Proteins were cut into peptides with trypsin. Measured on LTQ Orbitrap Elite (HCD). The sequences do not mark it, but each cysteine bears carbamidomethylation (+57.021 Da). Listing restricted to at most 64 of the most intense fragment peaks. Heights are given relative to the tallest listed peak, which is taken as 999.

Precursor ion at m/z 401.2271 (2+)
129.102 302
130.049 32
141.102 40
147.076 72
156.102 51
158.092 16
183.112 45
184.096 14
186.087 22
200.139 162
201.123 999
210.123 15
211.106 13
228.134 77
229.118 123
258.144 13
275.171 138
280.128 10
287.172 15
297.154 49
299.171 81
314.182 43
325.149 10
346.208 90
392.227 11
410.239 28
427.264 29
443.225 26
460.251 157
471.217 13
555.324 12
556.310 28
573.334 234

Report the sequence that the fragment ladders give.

Precursor at m/z 401.2271 and 2+, hence neutral mass 800.440 Da.

y fragments, read from the C-terminus, starting with one water and one proton (19.018):
y1 147.076: +128.058 = Q
y2 275.171: +128.095 = K
y3 346.208: +71.037 = A
y4 460.251: +114.043 = N
y5 573.334: +113.083 = L/I
Gap from the last y ion to MH+: 228.11 = a gap that fits D + L/I, or E + V, or M + P (order open)

These singly charged ions give only part of the sequence: [gap 228.11]LNAKQ. L stands for leucine or isoleucine, which have the same mass.

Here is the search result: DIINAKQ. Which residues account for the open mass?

228.11 = DI (calculated 228.111)
Peptide mass: 800.439 Da (calculated).

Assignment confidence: 99%
Fragment assignments:
y1-NH3+ 130.049
y1+ 147.076
NA-CO internal 158.092
NA internal 186.087
AK internal 200.139
a2+ 201.123
b2-H2O+ 211.106
IN internal 228.134
b2+ 229.118
y2-NH3+ 258.144
y2+ 275.171
y5++ 287.172
INA internal 299.171
NAK internal 314.182
y3+ 346.208
INAK internal 427.264
y4-NH3+ 443.225
y4+ 460.251
y5-NH3+ 556.310
y5+ 573.334